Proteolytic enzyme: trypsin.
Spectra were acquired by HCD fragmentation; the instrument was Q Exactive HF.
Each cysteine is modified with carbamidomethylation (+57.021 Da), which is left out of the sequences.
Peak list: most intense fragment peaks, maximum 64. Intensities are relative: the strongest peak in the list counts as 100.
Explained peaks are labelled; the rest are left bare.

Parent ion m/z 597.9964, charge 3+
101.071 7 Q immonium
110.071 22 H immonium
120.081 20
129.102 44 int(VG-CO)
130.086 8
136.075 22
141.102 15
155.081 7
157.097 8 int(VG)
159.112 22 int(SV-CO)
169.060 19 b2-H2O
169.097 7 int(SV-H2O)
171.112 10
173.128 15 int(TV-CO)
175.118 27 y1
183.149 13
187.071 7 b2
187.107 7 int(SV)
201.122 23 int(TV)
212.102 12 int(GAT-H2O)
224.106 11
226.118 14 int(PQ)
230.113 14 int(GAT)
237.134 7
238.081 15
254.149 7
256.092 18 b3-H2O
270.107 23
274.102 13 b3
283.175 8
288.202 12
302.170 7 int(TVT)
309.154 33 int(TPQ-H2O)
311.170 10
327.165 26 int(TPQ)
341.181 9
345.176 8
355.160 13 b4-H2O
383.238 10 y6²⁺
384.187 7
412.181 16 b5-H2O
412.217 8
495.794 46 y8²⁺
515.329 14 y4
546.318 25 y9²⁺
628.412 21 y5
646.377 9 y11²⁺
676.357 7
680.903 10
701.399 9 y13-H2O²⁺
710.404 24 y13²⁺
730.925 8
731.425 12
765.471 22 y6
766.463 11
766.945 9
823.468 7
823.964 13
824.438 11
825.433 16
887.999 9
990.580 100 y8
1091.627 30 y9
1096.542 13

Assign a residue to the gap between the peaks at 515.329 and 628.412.
With a residue mass of 113.084, leucine or isoleucine (L/I) matches the gap of 113.083.

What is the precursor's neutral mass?
With 1.00728 as the proton mass, (m/z − 1.00728) × 3 = 1790.967 Da.

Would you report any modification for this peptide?
The answer is no.

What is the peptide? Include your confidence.
EGSVGATVTPQHLLLNR, probability 99%

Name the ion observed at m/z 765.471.
The identity of the m/z 765.471 peak is y6: the last 6 residues (HLLLNR), charge 1+.

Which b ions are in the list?
b2 and b3.

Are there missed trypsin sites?
Zero missed sites.